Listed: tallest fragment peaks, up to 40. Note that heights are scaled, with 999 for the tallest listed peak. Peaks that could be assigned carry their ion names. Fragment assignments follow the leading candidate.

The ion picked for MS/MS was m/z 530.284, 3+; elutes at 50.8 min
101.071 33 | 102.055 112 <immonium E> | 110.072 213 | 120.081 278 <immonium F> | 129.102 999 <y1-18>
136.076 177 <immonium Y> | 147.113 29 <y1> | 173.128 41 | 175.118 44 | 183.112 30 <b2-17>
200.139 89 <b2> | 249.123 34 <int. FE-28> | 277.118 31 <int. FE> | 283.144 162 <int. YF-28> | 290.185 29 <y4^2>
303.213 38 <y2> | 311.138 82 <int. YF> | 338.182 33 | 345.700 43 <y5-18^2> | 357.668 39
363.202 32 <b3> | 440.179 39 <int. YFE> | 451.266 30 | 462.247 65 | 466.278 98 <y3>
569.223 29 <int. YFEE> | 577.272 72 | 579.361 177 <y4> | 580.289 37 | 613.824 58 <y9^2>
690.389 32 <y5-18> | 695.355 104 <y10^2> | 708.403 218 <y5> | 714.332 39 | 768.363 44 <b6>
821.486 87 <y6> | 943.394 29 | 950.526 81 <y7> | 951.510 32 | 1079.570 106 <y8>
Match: AKYFEELELYRK
Probability correct: 0.99
Modified residues: none
Theoretical neutral mass: 1587.8297 Da
Measured neutral mass: 1587.830 Da
Apparently also in the isolation window: SKGSFSIQHTYHVDINDHDWTR (5+), giving 175.118: y1, 462.247: y3, 577.272: y4, 714.332: y5, 943.394: y7

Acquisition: The specimen is from Homo sapiens. Digestion enzyme: trypsin. The technique used to fragment the peptides was HCD.